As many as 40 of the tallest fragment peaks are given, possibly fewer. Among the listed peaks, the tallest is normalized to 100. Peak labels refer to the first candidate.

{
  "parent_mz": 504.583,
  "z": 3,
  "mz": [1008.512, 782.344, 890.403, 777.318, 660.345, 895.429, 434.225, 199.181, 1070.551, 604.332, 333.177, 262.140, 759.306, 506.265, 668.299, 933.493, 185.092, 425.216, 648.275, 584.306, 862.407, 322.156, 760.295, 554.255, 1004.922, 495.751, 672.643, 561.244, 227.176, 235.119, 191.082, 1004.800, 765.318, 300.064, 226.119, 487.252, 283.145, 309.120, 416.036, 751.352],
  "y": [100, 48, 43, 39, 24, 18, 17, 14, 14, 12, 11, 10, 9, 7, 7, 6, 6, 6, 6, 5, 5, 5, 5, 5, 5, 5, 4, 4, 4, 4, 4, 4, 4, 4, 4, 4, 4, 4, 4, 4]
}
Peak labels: y(2) +DK = 262.140 | y(3) +A = 333.177 | y(4) +T = 434.225 | y(6) +VA = 604.332 | y(9) +SEL = 933.493 | y(10) +H = 1070.551 | y(11) 2+ +P = 584.306 | y(5)-H2O = 487.252 | b(5)-H2O = 561.244 | b(6)-H2O = 648.275 | b(7)-H2O = 777.318 | b(8)-H2O = 890.403
Peptide call: ETNPHSELVATADK
Posterior probability: 99%
Formula: C63H102N18O25 | Share of listed intensity explained: 35% | Bonds covered: 7 of 13 | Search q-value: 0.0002 | Taxon: Saccharomyces cerevisiae

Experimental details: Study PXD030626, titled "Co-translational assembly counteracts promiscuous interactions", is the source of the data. The sample material stems from Saccharomyces cerevisiae. Experimental condition: material: affinity pull-down eluate. The proteins were cleaved with trypsin. MS used: Orbitrap Fusion Lumos. Processing: isotope clusters collapsed and converted to charge 1; other peaks left as measured.